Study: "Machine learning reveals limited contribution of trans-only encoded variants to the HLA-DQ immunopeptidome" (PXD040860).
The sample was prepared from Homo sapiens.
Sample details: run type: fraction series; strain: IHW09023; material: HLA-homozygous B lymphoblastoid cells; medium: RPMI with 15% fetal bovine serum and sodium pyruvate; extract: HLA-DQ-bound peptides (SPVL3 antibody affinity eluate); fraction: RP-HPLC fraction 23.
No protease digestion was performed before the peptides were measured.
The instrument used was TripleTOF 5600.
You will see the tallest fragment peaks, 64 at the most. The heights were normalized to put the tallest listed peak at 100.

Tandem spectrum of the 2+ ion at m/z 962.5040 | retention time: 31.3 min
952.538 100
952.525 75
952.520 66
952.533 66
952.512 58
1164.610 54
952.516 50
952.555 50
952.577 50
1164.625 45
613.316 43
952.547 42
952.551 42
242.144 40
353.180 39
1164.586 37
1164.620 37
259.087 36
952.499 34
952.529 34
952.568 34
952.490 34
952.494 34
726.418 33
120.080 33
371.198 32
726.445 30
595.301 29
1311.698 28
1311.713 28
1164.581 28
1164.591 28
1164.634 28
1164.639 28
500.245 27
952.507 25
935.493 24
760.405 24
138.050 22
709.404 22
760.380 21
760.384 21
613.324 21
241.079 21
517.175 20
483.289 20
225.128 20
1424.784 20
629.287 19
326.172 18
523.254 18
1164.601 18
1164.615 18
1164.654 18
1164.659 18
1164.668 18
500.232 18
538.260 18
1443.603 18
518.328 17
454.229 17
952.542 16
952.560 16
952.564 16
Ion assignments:
y6 726.418
y8 +PE 952.520
y10 +PD 1164.601
y11 +F 1311.698
y12 +L 1424.784
b2 +EE 259.087
b4 +IQ 500.232
b5 +L 613.316
b6 +F 760.384
y2-H2O 242.144
y6-NH3 709.404
y8-NH3 935.493
b2-H2O 241.079
b5-H2O 595.301
internal EPV 326.172
F immonium 120.080
Shortlist: {"EEIQLFPDPEPVRNLQ": "90%"}
Modified residues: none
Chemical formula: C86H134N22O28
Error: +10.2 ppm
Backbone bonds with an ion: 6 of 15
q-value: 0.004
Source protein: Semaphorin-4A (SEMA4A, Q9H3S1)
Position in protein: 458-473
Stretches of unproven order: I3-Q4, P7-D8, P9-E10, P11-Q16